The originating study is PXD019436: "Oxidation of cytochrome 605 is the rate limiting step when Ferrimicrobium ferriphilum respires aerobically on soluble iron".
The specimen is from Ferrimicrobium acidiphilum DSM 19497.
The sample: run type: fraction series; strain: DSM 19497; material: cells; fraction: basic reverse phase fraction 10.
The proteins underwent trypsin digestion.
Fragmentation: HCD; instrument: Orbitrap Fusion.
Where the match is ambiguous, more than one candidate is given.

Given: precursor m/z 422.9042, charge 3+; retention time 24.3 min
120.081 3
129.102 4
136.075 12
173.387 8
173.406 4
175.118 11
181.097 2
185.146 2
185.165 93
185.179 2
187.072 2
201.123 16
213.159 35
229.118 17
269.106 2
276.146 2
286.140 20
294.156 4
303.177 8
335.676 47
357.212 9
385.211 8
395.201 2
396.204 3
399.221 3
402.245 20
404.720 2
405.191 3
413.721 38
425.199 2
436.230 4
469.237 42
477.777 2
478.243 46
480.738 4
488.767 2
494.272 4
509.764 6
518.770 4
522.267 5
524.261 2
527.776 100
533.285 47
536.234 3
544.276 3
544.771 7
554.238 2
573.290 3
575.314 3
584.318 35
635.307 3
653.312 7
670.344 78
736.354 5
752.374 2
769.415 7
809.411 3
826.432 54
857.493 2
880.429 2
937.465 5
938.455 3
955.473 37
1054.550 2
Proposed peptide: VLVEGVHMVQR (confidence 99%)
PTMs: none; Calculated monoisotopic mass: 1265.6914 Da; Mass error: -0.5 ppm; Matched intensity: 87%; Bond coverage: 10 of 10; From protein: Large ribosomal subunit protein uL24 (rplX, A0A0D8FWT7); Neutral mass: 1265.691 Da
Fragment matches:
527.776,y9++
185.165,a2+
670.344,y5+
826.432,y7+
335.676,y5++
533.285,y4+
478.243,y8++
469.237,y8-H2O++
413.721,y7++
955.473,y8+
584.318,y10++
213.159,b2+
402.245,y3+
286.140,internal VEG
229.118,internal VE
201.123,internal VE-CO
175.118,y1+
385.211,y6++
303.177,y2+
769.415,y6+
653.312,y5-NH3+
937.465,y8-H2O+
294.156,internal GVH
518.770,y9-H2O++
399.221,internal LVEG
938.455,y8-NH3+
575.314,y10-H2O++
809.411,y7-NH3+
425.199,internal GVHM
269.106,internal HM
1054.550,y9+
187.072,internal EG